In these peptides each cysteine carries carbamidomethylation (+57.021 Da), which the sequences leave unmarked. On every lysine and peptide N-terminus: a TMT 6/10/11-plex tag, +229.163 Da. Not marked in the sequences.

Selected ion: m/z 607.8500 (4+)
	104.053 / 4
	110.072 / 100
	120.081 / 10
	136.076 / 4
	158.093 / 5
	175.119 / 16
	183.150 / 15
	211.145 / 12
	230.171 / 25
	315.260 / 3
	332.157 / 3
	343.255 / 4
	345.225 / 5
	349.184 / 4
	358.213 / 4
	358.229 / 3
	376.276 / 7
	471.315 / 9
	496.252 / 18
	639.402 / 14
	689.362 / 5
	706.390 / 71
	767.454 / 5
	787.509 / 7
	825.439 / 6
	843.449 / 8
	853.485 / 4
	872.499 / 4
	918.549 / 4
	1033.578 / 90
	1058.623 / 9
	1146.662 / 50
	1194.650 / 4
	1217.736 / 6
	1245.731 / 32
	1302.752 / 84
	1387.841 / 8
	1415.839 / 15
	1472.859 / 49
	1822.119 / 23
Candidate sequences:
#1 AKEMDLVGLGLHPLFSSR - 0.99
Mods: only the fixed ones | Elemental formula: C104[13C]8H184N26[15N]2O29S | Monoisotopic mass: 2427.3714 Da | Bonds covered: 13 of 17 | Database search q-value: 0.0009 | Source protein: ATP-dependent RNA helicase DDX54 (DDX54, Q8TDD1) | Taxon: Homo sapiens | Precursor neutral mass: 2427.371 Da
Fragment assignments: 110.072 Imm-H, 1033.578 b(5)+, 1302.752 b(8)+, 706.390 y(6)+, 1146.662 b(6)+, 1472.859 b(10)+, 1245.731 b(7)+, 230.171 whole tag, 496.252 y(4)+, 175.119 y(1)+, 1415.839 b(9)+, 183.150 internal-PL-CO, 211.145 internal-PL, 120.081 Imm-F, 1387.841 a(9)+, 843.449 y(7)+, 787.509 b(3)+, 1217.736 a(7)+, 825.439 y(7)-H2O+, 158.093 y(1)-NH3+, 689.362 y(6)-NH3+, 358.213 internal-PLF, 853.485 b(12)-NH3++, 104.053 Imm-M, 349.184 y(3)+, 918.549 b(4)+, 332.157 y(3)-NH3+

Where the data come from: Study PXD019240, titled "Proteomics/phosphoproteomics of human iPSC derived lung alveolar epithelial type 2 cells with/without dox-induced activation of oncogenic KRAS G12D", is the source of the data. Source species: Homo sapiens. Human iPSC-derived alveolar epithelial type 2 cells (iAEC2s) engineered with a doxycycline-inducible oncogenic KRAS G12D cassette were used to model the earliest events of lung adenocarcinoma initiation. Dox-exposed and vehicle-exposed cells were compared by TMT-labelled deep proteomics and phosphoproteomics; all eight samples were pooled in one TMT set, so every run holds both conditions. Sample conditions: strain: iPSC line with NKX2-1 GFP and SFTPC tdTomato reporters; material: iPSC-derived alveolar epithelial type 2 cells; genotype: doxycycline-inducible KRAS G12D in AAVS1; extract: whole proteome; tmt mix: doxycycline vs vehicle. The peptides come from proteins digested with trypsin. MS/MS acquired on Q Exactive HF-X. Multiply charged fragments may be listed at their singly charged m/z, since the data were charge-deconvoluted.